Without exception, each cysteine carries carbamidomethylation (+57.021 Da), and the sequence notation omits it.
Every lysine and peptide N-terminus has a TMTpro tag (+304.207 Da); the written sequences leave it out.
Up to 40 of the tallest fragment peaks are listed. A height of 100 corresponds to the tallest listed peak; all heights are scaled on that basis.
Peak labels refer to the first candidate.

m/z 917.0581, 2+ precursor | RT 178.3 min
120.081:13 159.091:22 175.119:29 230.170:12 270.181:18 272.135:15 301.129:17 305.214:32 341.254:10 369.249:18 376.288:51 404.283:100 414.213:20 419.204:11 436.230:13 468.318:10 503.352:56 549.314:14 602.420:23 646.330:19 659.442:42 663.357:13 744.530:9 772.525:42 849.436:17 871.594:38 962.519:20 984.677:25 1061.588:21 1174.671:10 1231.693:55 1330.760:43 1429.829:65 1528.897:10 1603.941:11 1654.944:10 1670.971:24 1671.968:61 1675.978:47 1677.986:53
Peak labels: imm(F) (120.081), imm(W) (159.091), y1 (175.119), internal-VGI (270.181), y2-NH3 (272.135), internal-WN (301.129), whole tag (305.214), internal-VVGI (369.249), a1 (376.288), b1 (404.283), internal-LWN (414.213), y3-NH3 (419.204), y3 (436.230), b2 (503.352), y4 (549.314), b3 (602.420), y5-NH3 (646.330), b4 (659.442), y5 (663.357), a5 (744.530), b5 (772.525), y6 (849.436), b6 (871.594), y7 (962.519), b7 (984.677), y8 (1061.588), y9 (1174.671), y10 (1231.693), y11 (1330.760), y12 (1429.829)
Peptide matches:
#1 VVVGIVLWNIFNR	99%
Modifications: only the fixed ones
Error: +1.1 ppm
Matched intensity: 78%
Protein's organism: Homo sapiens
Observed mass: 1832.102 Da
Stretches of unproven order: F11-N12

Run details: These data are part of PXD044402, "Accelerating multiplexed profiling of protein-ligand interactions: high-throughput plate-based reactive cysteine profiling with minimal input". Sample origin: Homo sapiens. Experimental condition: strain: HEK293T; material: cell lysate; extract: DBIA-labelled cysteine peptides, streptavidin enrichment. The enzyme used for digestion was trypsin. Note that the data were acquired on Orbitrap Eclipse with HCD fragmentation.